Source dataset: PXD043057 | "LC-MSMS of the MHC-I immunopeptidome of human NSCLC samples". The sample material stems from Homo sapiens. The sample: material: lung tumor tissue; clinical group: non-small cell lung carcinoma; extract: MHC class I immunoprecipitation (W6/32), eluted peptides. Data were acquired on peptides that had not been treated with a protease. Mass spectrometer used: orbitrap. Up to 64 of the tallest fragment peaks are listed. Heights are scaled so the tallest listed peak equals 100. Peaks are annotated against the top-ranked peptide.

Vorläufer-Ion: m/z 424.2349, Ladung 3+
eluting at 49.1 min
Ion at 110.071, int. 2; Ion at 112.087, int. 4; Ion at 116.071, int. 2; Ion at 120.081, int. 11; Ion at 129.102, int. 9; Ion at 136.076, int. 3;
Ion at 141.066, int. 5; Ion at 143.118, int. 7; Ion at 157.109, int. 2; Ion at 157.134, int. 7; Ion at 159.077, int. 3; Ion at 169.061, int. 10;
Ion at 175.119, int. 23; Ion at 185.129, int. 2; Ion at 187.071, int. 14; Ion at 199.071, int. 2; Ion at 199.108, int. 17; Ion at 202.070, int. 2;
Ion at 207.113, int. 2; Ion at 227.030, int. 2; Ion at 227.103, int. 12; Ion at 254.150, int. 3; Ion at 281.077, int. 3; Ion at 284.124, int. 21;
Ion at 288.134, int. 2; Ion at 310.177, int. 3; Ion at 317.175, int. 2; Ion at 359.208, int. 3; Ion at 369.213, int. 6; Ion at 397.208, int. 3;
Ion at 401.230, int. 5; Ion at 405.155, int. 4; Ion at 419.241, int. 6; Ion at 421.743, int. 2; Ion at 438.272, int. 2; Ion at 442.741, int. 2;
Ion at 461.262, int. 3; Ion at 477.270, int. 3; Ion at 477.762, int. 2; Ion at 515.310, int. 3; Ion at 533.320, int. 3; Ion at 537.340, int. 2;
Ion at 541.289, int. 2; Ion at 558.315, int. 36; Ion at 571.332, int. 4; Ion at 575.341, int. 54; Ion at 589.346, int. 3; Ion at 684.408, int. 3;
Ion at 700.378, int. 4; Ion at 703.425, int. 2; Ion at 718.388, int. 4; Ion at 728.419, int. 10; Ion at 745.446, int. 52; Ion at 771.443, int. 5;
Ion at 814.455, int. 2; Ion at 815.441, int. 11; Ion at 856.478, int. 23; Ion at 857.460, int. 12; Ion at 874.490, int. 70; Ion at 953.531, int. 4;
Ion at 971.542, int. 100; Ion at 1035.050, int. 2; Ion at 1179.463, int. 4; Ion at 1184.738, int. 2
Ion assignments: {"112.087": "immonium R-17", "120.081": "immonium F", "157.109": "y1-18", "159.077": "a2", "169.061": "b2-18", "175.119": "y1", "187.071": "b2", "199.108": "internal PE-28", "227.103": "internal PE", "284.124": "internal PEG", "369.213": "a4", "397.208": "b4", "401.230": "internal PFR", "461.262": "y3-17", "477.270": "y8-18^2", "477.762": "y8-17^2", "558.315": "y4-17", "571.332": "y10^2", "575.341": "y4", "728.419": "y6-17", "745.446": "y6", "856.478": "y7-18", "857.460": "y7-17", "874.490": "y7", "953.531": "y8-18", "971.542": "y8"}
Putative peptide: EGLPEGIPFRR (very high)
PTMs: none; Share of listed intensity explained: 80%; Source protein: General transcription factor II-I (GTF2I, P78347); Location: 400-410